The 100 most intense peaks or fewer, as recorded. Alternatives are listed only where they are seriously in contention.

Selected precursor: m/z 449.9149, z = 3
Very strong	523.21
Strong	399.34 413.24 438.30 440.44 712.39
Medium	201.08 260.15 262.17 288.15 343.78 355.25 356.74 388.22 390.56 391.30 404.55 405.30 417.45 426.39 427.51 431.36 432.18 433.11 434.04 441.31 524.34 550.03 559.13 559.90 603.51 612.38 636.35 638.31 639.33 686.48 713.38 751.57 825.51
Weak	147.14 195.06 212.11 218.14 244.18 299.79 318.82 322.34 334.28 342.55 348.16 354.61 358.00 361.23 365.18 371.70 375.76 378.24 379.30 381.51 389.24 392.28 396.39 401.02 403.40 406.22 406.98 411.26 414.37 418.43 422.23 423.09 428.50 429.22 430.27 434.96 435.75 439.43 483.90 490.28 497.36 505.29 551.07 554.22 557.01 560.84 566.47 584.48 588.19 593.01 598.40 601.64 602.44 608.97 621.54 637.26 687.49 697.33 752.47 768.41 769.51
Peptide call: KILNENIASM[Oxidation]AK
Conf.: 99%
Formula: C57H102N16O19S
Calculated monoisotopic mass: 1346.7228 Da
Precursor error: +0.1 ppm
Intensity explained: 39%
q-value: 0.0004
Order not fixed by the main ion series: K1-L3, A8-S9
Peaks accounted for:
y1	147.14
y2	218.14
y3	365.18
y5	523.21
y5^2+	262.17
y6	636.35
y8^2+	440.44
b3	355.25
b5	598.40
b6	712.39
b6^2+	356.74
b7	825.51
b7^2+	413.24
y8-H2O^2+	431.36
y5 isotope	524.34
y6 isotope	637.26
b6 isotope	713.38

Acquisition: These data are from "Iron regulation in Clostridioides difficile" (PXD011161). The origin of the sample is Clostridioides difficile 050-P50-2011. The sample: material: cells (cytoplasmic proteome); genotype: wild type; treatment: high iron; dose: 15 µM iron; time: exponential growth phase; medium: Clostridium difficile minimal medium (CDMM). Proteolysis: trypsin. Data were collected with CID fragmentation on LTQ Orbitrap Elite. Fragment tolerance: 0.5 m/z.